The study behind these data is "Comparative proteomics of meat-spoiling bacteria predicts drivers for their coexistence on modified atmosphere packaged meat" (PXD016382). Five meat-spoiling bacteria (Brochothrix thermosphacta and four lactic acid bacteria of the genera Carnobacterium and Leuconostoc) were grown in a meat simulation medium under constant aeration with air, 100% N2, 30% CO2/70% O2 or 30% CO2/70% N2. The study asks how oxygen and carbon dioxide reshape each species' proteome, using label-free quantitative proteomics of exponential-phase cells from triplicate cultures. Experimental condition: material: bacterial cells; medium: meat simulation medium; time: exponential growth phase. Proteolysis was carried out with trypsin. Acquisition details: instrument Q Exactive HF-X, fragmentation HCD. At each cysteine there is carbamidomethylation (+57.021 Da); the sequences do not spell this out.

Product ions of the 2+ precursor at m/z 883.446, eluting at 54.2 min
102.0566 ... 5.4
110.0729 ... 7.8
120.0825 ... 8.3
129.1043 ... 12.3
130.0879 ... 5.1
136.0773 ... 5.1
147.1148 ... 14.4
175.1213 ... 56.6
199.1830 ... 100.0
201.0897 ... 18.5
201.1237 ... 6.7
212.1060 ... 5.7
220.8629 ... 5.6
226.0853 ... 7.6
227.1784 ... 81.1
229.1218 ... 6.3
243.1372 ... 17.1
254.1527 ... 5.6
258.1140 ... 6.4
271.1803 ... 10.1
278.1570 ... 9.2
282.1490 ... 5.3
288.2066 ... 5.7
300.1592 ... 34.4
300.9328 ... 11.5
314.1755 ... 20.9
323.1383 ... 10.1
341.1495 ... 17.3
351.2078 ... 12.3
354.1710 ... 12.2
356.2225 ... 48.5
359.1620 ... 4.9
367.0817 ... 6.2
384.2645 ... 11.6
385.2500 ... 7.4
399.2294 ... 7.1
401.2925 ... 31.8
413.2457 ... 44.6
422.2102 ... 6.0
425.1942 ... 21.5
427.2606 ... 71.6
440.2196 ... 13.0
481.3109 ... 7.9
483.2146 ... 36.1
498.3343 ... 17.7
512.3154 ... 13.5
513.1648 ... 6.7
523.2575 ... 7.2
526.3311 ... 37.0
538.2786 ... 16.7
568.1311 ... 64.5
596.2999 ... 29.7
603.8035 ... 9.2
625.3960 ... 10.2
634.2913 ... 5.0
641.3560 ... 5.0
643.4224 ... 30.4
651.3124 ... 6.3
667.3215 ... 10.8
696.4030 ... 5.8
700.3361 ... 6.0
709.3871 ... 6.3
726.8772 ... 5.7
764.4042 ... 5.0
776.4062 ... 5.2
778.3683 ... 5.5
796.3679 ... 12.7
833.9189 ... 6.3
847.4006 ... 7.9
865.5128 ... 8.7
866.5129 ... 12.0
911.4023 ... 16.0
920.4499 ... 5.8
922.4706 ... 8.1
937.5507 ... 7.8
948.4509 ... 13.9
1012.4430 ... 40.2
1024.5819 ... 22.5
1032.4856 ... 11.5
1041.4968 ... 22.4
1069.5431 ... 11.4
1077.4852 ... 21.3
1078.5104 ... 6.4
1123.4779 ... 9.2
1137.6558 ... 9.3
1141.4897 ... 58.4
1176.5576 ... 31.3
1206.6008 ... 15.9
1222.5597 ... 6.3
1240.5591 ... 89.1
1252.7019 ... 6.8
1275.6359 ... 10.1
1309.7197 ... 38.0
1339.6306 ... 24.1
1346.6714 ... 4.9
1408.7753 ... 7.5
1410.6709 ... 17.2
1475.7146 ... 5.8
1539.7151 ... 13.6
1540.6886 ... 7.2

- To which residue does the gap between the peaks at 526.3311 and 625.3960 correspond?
  Subtraction gives 99.0649, which matches the residue mass of valine (V) (99.0684).

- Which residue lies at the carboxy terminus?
  Residue: lysine (K).

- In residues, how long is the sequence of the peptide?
  Its length is 15 residues.

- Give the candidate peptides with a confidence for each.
  LIEAVVETDEELM(ox)MK
Reliability: 95%
Next best: LIEAVVETDEELMM(ox)K [5%]
Positional isomers that this scan does not fully resolve.

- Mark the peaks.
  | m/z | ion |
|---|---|
| 102.0566 | imm. E |
| 129.1043 | y1-18 |
| 130.0879 | y1-17 |
| 147.1148 | y1 |
| 199.1830 | a2 |
| 201.0897 | EA internal |
| 227.1784 | b2 |
| 229.1218 | VE internal |
| 243.1372 | IE internal |
| 278.1570 | y2 |
| 282.1490 | EAV-18 internal |
| 300.1592 | EAV internal |
| 314.1755 | IEA internal |
| 356.2225 | b3 |
| 399.2294 | EAVV internal |
| 413.2457 | IEAV internal |
| 425.1942 | y3 |
| 427.2606 | b4 |
| 498.3343 | a5 |
| 526.3311 | b5 |
| 538.2786 | y4 |
| 625.3960 | b6 |
| 667.3215 | y5 |
| 796.3679 | y6 |
| 847.4006 | y7-64 |
| 911.4023 | y7 |
| 948.4509 | y8-64 |
| 1012.4430 | y8 |
| 1077.4852 | y9-64 |
| 1123.4779 | y9-18 |
| 1141.4897 | y9 |
| 1176.5576 | y10-64 |
| 1222.5597 | y10-18 |
| 1240.5591 | y10 |
| 1275.6359 | y11-64 |
| 1339.6306 | y11 |
| 1346.6714 | y12-64 |
| 1410.6709 | y12 |
| 1475.7146 | y13-64 |
| 1539.7151 | y13 |
Apparently also in the isolation window: EGATVGDISAGLSYSVIK, charge 2, m/z 883.97; its peaks: b3 258.1140, b4 359.1620, y6 696.4030, y8 866.5129, y9 937.5507, y10 1024.5819, y12 1252.7019, y13 1309.7197